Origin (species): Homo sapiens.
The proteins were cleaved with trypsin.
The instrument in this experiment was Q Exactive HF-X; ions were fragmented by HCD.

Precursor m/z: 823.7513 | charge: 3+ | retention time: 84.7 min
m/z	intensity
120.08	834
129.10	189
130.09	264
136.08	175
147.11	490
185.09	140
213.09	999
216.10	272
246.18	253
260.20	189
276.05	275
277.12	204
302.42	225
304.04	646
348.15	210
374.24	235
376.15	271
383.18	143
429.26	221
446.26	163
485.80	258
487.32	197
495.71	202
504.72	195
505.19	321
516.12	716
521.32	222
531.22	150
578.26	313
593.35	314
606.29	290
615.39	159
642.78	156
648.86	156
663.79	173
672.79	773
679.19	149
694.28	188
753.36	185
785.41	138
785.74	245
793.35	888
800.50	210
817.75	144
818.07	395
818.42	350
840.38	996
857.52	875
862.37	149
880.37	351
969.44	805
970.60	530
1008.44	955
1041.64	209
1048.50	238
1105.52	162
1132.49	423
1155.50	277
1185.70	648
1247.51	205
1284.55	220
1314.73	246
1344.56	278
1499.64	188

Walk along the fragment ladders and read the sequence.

With a charge of 3+, the precursor at m/z 823.7513 amounts to 2468.232 Da as a neutral molecule.

For the y series, read from the C-terminus and start from water plus a proton (19.018):
y1 147.11: +128.09 = K
y2 260.20: +113.09 = L/I
y3 374.24: +114.04 = N
y4 487.32: +113.08 = L/I
y5 615.39: +128.07 = Q
y6 800.50: +185.11 = K(+57.02)
y7 857.52: +57.02 = G
y8 970.60: +113.08 = L/I
y9 1041.64: +71.04 = A
y11 1185.70: +144.06 = a gap consistent with G + S
y12 1314.73: +129.03 = E
Remaining mass between the last y ion and MH+: 1154.51 = a gap, left open

b ladder (N-terminus first), start = proton (1.007):
b 531.22: +530.21 = a gap, left open
b 694.28: +163.06 = Y
b 793.35: +99.07 = V
b 880.37: +87.02 = S
b 1008.44: +128.07 = Q
b 1155.50: +147.06 = F
b 1284.55: +129.05 = E
b 1499.64: +215.09 = a gap consistent with N + T, or Q + S

Combined: <530.21>YVSQFE<144.06>ALGK[+57.0215]QLNLK. These steps give only the mass of each gap. Mass does not tell L from I, so L stands for either.

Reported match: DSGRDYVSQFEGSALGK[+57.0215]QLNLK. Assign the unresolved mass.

The gap of 530.21 is DSGRD, calculated 530.208.
The gap of 144.06 is GS, calculated 144.053.
Total: 2468.230 Da calculated, 2468.232 Da from the precursor.

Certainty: strong
Matched peaks: 120.08 [Imm-F] | 129.10 [y1-H2O] | 130.09 [y1-NH3] | 136.08 [Imm-Y] | 147.11 [y1] | 216.10 [internal SQ] | 260.20 [y2] | 277.12 [internal FE] | 374.24 [y3] | 429.26 [y7++] | 485.80 [y8++] | 487.32 [y4] | 495.71 [b9-H2O++] | 504.72 [b9++] | 521.32 [y9++] | 531.22 [b5] | 578.26 [b10++] | 593.35 [y11++] | 615.39 [y5] | 642.78 [b11++] | 648.86 [y12-H2O++] | 694.28 [b6] | 785.41 [y21+++] | 785.74 [y21+++ 13C] | 793.35 [b7] | 800.50 [y6] | 817.75 [precursor-H2O+++] | 818.07 [precursor-NH3+++] | 857.52 [y7] | 862.37 [b8-H2O] | 880.37 [b8] | 970.60 [y8] | 1008.44 [b9] | 1041.64 [y9] | 1048.50 [b19++] | 1105.52 [b20++] | 1155.50 [b10] | 1185.70 [y11] | 1284.55 [b11] | 1314.73 [y12] | 1499.64 [b14]